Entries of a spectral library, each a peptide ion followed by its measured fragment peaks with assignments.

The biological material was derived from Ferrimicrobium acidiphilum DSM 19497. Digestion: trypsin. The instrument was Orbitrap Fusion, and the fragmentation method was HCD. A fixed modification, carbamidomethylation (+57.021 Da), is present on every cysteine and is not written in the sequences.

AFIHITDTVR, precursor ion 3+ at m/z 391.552
[110.070,2435] <imm. H>;
[116.926,184];
[116.979,177];
[120.080,6201] <imm. F>;
[129.101,189];
[133.367,191];
[135.006,205];
[136.075,608];
[140.242,191];
[149.022,4426];
[166.060,1175];
[167.033,759];
[173.391,2342];
[173.409,349];
[175.118,1299] <y1>;
[191.117,4004] <a2>;
[193.675,247];
[219.111,754] <b2>;
[223.154,2013] <int(IH-CO)>;
[233.165,987];
[234.122,1080];
[251.149,4289] <int(IH)>;
[274.185,526] <y2>;
[364.234,1059] <int(IHI)>;
[375.234,2190] <y3>;
[398.219,2001] <int(FIH)>;
[399.216,414];
[412.224,1307] <y7-H2O++>;
[421.230,8700] <y7++>;
[468.767,332] <y8-H2O++>;
[469.255,458] <b4>;
[477.770,1830] <y8++>;
[490.260,1733] <y4>;
[551.307,915] <y9++>;
[573.294,373] <y5-H2O>;
[591.310,6816] <y5>;
[620.321,455];
[686.380,419] <y6-H2O>;
[687.370,308] <y6-NH3>;
[704.394,9999] <y6>;
[841.455,2688] <y7>
Certainty: 0.99

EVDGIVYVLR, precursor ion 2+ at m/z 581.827
[120.081,139];
[143.118,223] <int(GI-CO)>;
[156.102,125];
[171.113,111] <int(GI)>;
[173.055,124] <int(DG)>;
[173.389,428];
[175.119,644] <y1>;
[183.113,1907];
[191.066,166];
[201.123,4101] <a2>;
[211.108,1625] <b2-H2O>;
[213.160,106] <int(IV)>;
[229.118,609] <b2>;
[235.144,107] <int(VY-CO)>;
[240.134,307];
[258.145,440];
[263.138,238] <int(VY)>;
[270.182,103] <int(GIV)>;
[271.176,226] <y2-NH3>;
[272.123,134] <int(VDG)>;
[286.140,498] <int(DGI)>;
[288.203,613] <y2>;
[297.182,129];
[300.118,143];
[326.135,975] <b3-H2O>;
[362.207,139] <int(VYV)>;
[370.246,168] <y3-NH3>;
[383.156,2151] <b4-H2O>;
[385.210,197] <int(VDGI)>;
[387.271,1006] <y3>;
[401.166,309] <b4>;
[415.182,190];
[444.246,114];
[450.235,801];
[468.245,1658];
[478.223,109];
[486.255,416] <a5>;
[496.241,812] <b5-H2O>;
[514.250,228] <b5>;
[533.312,145] <y4-NH3>;
[548.277,118];
[550.335,4995] <y4>;
[595.308,267] <b6-H2O>;
[632.380,112] <y5-NH3>;
[649.403,9999] <y5>;
[691.360,119];
[762.487,1251] <y6>;
[819.508,3308] <y7>;
[856.492,162];
[887.478,197];
[916.529,187] <y8-H2O>;
[917.505,142] <y8-NH3>;
[934.534,9018] <y8>;
[949.472,117];
[1033.604,163] <y9>
Certainty: 0.99